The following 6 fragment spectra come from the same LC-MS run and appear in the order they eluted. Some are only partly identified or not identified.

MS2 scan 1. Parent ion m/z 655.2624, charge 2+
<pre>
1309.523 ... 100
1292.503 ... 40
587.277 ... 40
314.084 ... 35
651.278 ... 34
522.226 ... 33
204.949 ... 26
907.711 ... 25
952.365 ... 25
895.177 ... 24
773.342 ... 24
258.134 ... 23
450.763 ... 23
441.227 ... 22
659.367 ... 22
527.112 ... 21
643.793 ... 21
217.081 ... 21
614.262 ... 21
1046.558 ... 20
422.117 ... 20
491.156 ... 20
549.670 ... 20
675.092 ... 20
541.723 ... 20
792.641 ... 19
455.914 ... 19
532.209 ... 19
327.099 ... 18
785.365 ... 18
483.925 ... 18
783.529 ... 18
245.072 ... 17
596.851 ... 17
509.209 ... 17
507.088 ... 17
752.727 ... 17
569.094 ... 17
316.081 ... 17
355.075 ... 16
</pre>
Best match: LDEDADEEAM[+15.9949]R, good, 90%
Bond coverage: 3 of 10
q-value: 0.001
From protein: Transducer protein Htr6 (htr6, B0R461)
Fragment matches:
522.226,y4
532.209,y9-H2O 2+
587.277,y5-CH4SO
651.278,y5
773.342,y7-CH4SO
952.365,y8
1309.523,p

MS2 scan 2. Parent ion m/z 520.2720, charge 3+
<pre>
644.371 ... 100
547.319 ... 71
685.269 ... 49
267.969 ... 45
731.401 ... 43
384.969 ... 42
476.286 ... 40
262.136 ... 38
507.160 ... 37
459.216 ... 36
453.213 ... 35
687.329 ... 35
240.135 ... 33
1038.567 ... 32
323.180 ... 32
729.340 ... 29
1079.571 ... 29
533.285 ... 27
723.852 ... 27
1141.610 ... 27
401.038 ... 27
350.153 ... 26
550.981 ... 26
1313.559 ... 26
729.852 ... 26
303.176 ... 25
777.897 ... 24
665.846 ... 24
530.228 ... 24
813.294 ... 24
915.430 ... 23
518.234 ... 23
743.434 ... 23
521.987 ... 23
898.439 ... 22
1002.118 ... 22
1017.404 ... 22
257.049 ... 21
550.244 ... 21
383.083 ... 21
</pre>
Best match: LDNEKEVSPATLSR, good, 90%
Bond coverage: 6 of 13
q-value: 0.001
From protein: Cell surface glycoprotein (csg, P0DME1)
Fragment matches:
476.286,y4
547.319,y5
644.371,y6
665.846,y12 2+
729.340,b6
731.401,y7
915.430,b8

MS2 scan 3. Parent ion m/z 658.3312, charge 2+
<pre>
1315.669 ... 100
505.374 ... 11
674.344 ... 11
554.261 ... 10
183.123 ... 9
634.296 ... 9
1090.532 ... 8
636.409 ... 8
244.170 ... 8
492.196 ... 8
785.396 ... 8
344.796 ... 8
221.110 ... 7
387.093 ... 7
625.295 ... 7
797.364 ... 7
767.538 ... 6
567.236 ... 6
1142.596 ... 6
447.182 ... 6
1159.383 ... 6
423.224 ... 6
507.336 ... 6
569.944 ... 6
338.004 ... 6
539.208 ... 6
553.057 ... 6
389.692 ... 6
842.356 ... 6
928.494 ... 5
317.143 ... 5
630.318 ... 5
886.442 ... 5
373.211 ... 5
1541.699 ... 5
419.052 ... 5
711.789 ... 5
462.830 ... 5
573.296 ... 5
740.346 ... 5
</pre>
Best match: RAIDDAEAAVER, tentative, 60% / other, tentative, 40%
Fragment matches:
554.261,b5-NH3
625.295,b6-NH3
674.344,y6
1315.669,p

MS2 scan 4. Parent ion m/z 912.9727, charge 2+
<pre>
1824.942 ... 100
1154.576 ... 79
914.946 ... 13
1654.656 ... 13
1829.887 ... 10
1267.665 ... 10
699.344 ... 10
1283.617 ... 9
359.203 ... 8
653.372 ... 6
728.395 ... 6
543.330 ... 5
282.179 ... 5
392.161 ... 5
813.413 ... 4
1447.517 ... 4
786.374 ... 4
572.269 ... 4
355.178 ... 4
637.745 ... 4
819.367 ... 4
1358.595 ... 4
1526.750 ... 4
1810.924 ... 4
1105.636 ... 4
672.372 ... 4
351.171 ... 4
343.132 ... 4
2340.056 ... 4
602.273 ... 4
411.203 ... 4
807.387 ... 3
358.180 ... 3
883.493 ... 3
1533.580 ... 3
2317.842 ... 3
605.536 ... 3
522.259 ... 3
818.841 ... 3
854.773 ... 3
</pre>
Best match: LSVNGSIPSALSGPADSPR, good, 90%
Bond coverage: 5 of 18
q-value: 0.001
From protein: Ba3-type terminal oxidase subunit I (cbaA, A0A510N8L2)
Fragment matches:
282.179,b3-H2O
359.203,y3
699.344,y7
786.374,y8
1154.576,y12
1267.665,y13
1824.942,p

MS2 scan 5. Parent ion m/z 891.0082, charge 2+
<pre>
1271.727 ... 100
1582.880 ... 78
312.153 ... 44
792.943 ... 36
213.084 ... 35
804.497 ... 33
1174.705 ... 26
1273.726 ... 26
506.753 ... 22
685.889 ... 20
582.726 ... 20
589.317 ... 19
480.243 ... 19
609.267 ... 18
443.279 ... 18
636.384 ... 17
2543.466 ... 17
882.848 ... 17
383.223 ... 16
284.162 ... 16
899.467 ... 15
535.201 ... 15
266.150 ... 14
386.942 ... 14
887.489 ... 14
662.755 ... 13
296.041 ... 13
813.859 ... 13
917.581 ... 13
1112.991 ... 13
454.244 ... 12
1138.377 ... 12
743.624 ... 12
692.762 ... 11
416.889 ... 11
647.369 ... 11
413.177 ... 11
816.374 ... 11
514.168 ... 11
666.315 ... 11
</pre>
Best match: VVPDVPEQIGLFNLLK, good, 90%
Bond coverage: 5 of 15
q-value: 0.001
From protein: Sensory rhodopsin-1 (sop1, P0DMH8)
Fragment matches:
312.153,int VPD
636.384,y11 2+
804.497,y7
917.581,y8
1174.705,y10
1271.727,y11
1582.880,y14

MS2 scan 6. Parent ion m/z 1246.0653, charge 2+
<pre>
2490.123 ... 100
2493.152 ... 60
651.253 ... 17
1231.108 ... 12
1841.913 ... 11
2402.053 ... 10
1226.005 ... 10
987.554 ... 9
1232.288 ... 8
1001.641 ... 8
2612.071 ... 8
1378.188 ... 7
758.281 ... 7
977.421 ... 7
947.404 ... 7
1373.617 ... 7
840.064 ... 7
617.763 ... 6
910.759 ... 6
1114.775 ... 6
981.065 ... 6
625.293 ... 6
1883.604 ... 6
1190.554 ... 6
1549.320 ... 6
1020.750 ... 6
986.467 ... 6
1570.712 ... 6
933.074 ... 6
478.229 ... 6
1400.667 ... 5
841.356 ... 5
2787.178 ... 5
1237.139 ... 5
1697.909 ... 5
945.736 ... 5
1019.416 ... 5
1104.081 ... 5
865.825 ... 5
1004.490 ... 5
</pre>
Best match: FADTDTPEVAAEFVEFMLSSER, tentative, 60% / other, tentative, 40%
Fragment matches:
478.229,y4
651.253,b6
1373.617,y11

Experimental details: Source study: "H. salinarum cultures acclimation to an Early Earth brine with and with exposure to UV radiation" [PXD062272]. Sample species: Halobacterium salinarum NRC-1. The study tests whether acclimation of Halobacterium salinarum to Early Earth and Mars analogue brines changes cell envelope composition and affects how well envelope proteins survive UV irradiation in brine. Cell envelope extracts from control and brine-acclimated cultures were incubated in a chaotropic brine (E2), with or without UV exposure, and their proteins were profiled by LC-MS/MS. Recorded for this sample: strain: NRC-1; material: cell envelope extract; extract: cell envelope proteins, tryptic digest. The peptides result from digestion with trypsin. For these measurements the instrument was maXis.